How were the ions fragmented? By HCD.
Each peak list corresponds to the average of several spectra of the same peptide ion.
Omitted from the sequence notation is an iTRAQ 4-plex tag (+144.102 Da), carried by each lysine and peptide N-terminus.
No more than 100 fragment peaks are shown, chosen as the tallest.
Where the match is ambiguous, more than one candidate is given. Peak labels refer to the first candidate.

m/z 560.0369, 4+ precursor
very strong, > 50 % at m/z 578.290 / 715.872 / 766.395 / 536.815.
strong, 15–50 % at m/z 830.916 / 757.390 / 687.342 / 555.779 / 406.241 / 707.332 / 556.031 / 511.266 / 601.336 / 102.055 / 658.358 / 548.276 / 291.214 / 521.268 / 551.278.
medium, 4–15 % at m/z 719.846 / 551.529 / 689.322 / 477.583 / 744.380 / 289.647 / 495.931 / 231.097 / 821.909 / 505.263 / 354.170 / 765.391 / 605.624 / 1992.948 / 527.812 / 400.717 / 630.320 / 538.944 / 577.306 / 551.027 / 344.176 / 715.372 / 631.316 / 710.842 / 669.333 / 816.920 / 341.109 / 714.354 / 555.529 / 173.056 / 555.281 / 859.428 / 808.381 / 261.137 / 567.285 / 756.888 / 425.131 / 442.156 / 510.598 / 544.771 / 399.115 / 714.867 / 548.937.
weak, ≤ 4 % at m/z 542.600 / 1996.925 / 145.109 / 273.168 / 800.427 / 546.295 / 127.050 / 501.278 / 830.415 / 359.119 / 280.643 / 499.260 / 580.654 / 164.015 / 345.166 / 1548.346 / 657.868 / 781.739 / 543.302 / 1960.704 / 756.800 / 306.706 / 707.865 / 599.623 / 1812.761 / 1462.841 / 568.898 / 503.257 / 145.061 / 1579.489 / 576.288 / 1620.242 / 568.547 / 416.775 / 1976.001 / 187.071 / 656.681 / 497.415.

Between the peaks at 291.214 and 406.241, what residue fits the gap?
The spacing comes out at 115.027. That corresponds to aspartate (D), residue mass 115.027.

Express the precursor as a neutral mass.
Subtract 1.00728 from the m/z and multiply the result by 4: 2236.118 Da.

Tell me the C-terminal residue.
Lysine (K)

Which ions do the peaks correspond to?
291.214 is y1 +K; 406.241 is y2 +D; 577.306 is y4 +GN; 273.168 is b1 +Q; 501.278 is b3 +VE; 630.320 is b4 +E; 687.342 is b5 +G; 800.427 is b6 +I; 536.815 is b7^2+ +K; 601.336 is b8^2+ +E; 658.358 is b9^2+ +N; 715.872 is b10^2+ +D; 766.395 is b11^2+ +T; 830.916 is b12^2+ +E; 859.428 is b13^2+ +G; 503.257 is y3-NH3; 280.643 is y4-NH3^2+; 689.322 is y5-NH3; 345.166 is y5-NH3^2+; 710.842 is y10-NH3^2+; 669.333 is b5-H2O; 527.812 is b7-H2O^2+; 757.390 is b11-H2O^2+; 821.909 is b12-H2O^2+; 555.529 is p-H2O^4+; 555.779 is p-NH3^4+; 187.071 is int. EG; 231.097 is int. TE; 341.109 is int. END-H2O; 359.119 is int. END; 631.316 is int. KEND; 102.055 is immonium E; 145.109 is whole tag; 556.031 is p-NH3^4+ 13C

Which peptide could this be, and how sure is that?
{"QVEEGIKENDTEGNDK": "firm"}